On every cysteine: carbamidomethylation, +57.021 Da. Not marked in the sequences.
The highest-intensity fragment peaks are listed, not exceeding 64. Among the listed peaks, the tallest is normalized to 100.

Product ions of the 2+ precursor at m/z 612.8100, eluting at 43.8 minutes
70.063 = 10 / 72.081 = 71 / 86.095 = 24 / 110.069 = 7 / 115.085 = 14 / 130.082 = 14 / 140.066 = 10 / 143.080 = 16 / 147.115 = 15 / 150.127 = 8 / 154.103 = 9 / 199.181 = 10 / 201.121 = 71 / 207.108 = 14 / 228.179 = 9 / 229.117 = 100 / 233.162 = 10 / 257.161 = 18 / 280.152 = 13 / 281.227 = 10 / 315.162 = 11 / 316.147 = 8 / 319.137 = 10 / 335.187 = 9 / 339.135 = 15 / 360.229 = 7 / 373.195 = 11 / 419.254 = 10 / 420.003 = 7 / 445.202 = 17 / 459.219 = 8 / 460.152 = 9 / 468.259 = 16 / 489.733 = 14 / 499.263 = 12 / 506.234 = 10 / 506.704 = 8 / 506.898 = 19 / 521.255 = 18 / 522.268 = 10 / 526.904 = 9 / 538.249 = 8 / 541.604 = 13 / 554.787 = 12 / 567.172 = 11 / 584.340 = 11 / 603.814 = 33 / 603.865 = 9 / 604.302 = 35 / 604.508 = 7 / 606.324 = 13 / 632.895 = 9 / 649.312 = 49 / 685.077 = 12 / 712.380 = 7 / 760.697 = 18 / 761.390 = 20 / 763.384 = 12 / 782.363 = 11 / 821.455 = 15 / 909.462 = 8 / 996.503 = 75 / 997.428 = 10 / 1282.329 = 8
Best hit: VESFIQDATSK
Probability: 0.99
Calculated mass: 1223.6034 Da
Intensity explained: 50%
Bond coverage: 6 of 10
Protein: Succinate-semialdehyde dehydrogenase, mitochondrial (L484_019240, W9QR14)
Observed mass: 1223.605 Da
Interpreted peaks:
ion	m/z
V immonium	72.081
L/I immonium	86.095
y1	147.115
a2	201.121
b2	229.117
b3	316.147
y3	335.187
y7-17(2+)	373.195
b4-18	445.202
y5	521.255
parent-18(2+)	603.814
parent-17(2+)	604.302
y6	649.312
y8	909.462
y9	996.503

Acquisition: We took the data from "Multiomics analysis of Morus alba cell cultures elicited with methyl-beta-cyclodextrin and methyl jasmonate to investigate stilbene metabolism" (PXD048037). The biological source of the sample is Morus alba. Conditions of this sample: material: suspension culture cells; extract: total protein, phenol extraction, tryptic digest. Proteins were subjected to digestion with trypsin. Which instrument and fragmentation? 6550 iFunnel Q-TOF LC/MS and CID.